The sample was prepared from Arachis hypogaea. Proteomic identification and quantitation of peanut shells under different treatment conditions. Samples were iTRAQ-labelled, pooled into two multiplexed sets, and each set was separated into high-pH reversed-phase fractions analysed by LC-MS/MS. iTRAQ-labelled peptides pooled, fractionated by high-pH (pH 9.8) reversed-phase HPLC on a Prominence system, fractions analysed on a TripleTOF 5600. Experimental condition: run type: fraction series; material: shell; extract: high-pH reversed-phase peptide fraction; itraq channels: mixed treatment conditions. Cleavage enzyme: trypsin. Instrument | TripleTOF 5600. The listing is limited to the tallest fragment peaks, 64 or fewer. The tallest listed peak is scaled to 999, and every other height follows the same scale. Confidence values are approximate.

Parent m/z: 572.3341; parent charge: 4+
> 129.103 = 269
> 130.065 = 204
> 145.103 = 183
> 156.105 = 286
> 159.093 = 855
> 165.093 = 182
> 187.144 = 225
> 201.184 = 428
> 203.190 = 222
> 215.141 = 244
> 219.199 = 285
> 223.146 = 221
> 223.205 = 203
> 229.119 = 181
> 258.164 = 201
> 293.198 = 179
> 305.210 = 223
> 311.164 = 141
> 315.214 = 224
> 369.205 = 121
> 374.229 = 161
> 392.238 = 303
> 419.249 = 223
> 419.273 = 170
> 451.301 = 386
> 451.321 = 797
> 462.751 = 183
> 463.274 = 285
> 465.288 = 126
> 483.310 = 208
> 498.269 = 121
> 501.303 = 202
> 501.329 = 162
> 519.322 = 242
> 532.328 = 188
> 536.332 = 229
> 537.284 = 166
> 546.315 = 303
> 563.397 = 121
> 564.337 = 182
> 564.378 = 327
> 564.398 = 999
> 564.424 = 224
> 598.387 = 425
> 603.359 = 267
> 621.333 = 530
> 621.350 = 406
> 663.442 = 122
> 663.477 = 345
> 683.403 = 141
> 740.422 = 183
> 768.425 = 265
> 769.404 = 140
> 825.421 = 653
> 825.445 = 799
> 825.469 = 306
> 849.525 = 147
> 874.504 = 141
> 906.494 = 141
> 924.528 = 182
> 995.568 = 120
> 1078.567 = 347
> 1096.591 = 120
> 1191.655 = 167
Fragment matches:
ion	m/z
y1	451.321
y2	564.398
y3	663.477
b1	392.238
b2	463.274
b3	564.337
b4	621.350
b5	768.425
b6	825.445
b9	1096.591
b3-H2O	546.315
b7-H2O	906.494
b9-H2O	1078.567
b10-H2O	1191.655
a3	536.332
a5	740.422
imm(W)	159.093
Assignment: [+304.2054]-SATGFGVATLVEWVLK[+304.2054]
Certainty: secure
Modifications: an iTRAQ 8-plex tag on the N-terminus and an iTRAQ 8-plex tag on K16 | Molecular formula: C93[13C]14H172N24[15N]2O28 | Theoretical neutral mass: 2285.3245 Da | Error: -7.5 ppm | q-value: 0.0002 | Stretches of unproven order: V7-T9, L10-W13